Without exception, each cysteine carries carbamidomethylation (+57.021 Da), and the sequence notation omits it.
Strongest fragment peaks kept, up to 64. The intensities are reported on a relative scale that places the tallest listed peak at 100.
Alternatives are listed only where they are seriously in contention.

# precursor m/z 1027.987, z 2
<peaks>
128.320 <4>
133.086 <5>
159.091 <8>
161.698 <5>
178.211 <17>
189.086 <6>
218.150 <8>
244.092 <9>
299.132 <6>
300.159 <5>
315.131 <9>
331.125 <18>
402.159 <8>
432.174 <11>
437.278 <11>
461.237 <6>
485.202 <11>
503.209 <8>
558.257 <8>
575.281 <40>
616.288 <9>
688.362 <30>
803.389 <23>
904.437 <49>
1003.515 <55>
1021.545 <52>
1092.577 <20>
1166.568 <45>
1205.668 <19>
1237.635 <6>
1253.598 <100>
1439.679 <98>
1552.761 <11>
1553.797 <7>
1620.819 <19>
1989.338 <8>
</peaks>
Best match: TSQDALWSYVTDINNEAK
Probability correct: 0.99
Mods: none | Monoisotopic mass: 2053.9593 Da | Intensity explained: 76% | Bonds covered: 13 of 17 | Protein: Angiotensin-converting enzyme (LOC113496423, A0A7E5VSZ6) | Taxon: Trichoplusia ni
Annotated peaks:
m/z 1253.60: y11
m/z 1439.68: y12
m/z 1003.52: y9
m/z 904.44: y8
m/z 1166.57: y10
m/z 575.28: y5
m/z 688.36: y6
m/z 803.39: y7
m/z 331.13: internal-SQD
m/z 485.20: b5-H2O
m/z 1552.76: y13
m/z 432.17: b4
m/z 315.13: internal-QDA
m/z 616.29: b6
m/z 244.09: internal-QD
m/z 503.21: b5
m/z 218.15: y2
m/z 402.16: internal-SQDA
m/z 159.09: imm W
m/z 558.26: y5-NH3
m/z 299.13: b3-H2O
m/z 461.24: y4
m/z 189.09: b2

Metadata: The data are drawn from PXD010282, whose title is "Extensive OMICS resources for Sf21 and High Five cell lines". Species in the dataset: Spodoptera frugiperda and Trichoplusia ni. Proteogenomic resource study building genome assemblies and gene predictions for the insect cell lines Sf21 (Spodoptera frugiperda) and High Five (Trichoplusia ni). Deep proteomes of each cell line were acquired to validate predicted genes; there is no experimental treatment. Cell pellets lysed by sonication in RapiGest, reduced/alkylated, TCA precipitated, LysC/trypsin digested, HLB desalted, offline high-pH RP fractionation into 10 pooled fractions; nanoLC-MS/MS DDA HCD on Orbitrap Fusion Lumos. Sample details: strain: High Five; material: cells; extract: tryptic peptides, high pH reversed-phase prefractionated; method: MaxQuant Andromeda peak list, HCD FTMS. The protease used was trypsin. Note that fragments of known charge are reported as if singly charged.